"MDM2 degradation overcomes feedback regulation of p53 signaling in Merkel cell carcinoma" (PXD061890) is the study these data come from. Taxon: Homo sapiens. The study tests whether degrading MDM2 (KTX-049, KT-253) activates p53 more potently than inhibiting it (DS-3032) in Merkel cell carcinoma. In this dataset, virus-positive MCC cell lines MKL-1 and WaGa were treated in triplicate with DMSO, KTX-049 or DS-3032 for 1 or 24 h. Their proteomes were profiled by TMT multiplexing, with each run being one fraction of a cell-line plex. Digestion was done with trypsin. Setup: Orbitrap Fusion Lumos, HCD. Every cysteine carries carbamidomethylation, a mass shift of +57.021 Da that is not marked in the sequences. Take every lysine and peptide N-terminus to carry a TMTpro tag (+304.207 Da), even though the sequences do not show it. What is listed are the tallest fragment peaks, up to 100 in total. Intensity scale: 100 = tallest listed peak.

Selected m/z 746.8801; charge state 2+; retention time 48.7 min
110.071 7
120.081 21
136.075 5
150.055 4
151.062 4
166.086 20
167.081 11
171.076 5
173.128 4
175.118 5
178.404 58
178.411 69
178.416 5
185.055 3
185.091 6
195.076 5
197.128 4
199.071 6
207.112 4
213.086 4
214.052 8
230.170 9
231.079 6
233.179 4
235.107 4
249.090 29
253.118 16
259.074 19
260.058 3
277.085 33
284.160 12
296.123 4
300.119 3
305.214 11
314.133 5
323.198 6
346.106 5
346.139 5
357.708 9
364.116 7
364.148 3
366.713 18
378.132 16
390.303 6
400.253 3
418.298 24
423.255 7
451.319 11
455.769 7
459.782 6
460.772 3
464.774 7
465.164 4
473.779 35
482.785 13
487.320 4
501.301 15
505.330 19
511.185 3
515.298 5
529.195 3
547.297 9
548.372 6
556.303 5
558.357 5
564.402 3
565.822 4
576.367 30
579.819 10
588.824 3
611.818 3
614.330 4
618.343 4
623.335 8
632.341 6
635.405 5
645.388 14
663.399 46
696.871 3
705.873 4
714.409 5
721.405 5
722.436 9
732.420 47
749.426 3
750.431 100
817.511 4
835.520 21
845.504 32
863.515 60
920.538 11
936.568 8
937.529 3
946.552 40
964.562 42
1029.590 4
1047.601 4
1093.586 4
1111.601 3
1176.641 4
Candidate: LSASSLTM[Oxidation]ESF (near certain)
Precursor error: +0.3 ppm; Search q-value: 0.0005; From protein: Heterogeneous nuclear ribonucleoprotein U (HNRNPU, Q00839); Taxon: Homo sapiens; Precursor neutral mass: 1491.746 Da; Order not shown by the fragments: none
Marked peaks: imm(F) = 120.081; y1+ = 166.086; internal TM[Oxidation]-H2O = 231.079; y2-H2O+ = 235.107; internal TM[Oxidation] = 249.090; y2+ = 253.118; internal M[Oxidation]E-H2O = 259.074; internal M[Oxidation]E = 277.085; cleaved tag = 305.214; internal M[Oxidation]ES-H2O = 346.106; internal M[Oxidation]ES = 364.116; y3-H2O+ = 364.148; internal TM[Oxidation]E = 378.132; a1+ = 390.303; b1+ = 418.298; internal TM[Oxidation]ES = 465.164; b2-H2O+ = 487.320; b2+ = 505.330; y4-H2O+ = 511.185; y4+ = 529.195; a3+ = 548.372; b3-H2O+ = 558.357; b3+ = 576.367; a4+ = 635.405; b4-H2O+ = 645.388; b4+ = 663.399; a5+ = 722.436; b5-H2O+ = 732.420; b5+ = 750.431; a6+ = 835.520; b6-H2O+ = 845.504; b6+ = 863.515; a7+ = 936.568; b7-H2O+ = 946.552; b7+ = 964.562; b8-CH4SO+ = 1047.601; b8-H2O+ = 1093.586; b8+ = 1111.601; b9-CH4SO+ = 1176.641